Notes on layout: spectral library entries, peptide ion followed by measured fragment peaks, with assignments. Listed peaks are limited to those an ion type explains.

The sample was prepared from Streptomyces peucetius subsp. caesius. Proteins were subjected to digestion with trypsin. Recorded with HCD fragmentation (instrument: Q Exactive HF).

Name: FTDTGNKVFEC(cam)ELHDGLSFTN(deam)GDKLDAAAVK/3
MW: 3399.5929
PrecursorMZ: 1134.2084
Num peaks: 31
246.181 278 y2
249.124 196 b2
317.217 260 y3
346.140 173 b3-H2O
388.256 186 y4
459.293 641 y5
574.321 181 y6
764.357 234 b7
815.503 350 y8
839.876 165 b14²⁺
845.405 212 b8-H2O
863.428 465 b8
897.408 332 b15²⁺
925.899 181 b16²⁺
930.473 248 y18²⁺
982.456 276 b17²⁺
987.545 999 y10
1010.482 184 b9
1102.569 527 y11
1128.531 414 p-NH3³⁺
1141.530 158 b20-NH3²⁺
1203.618 472 y12
1207.545 251 b21²⁺
1269.590 328 y23²⁺
1319.126 201 y24²⁺
1350.681 282 y13
1428.596 193 b12
1437.712 438 y14
1541.685 266 b13
1607.826 310 y16
1722.841 221 y17
Posterior probability: 0.99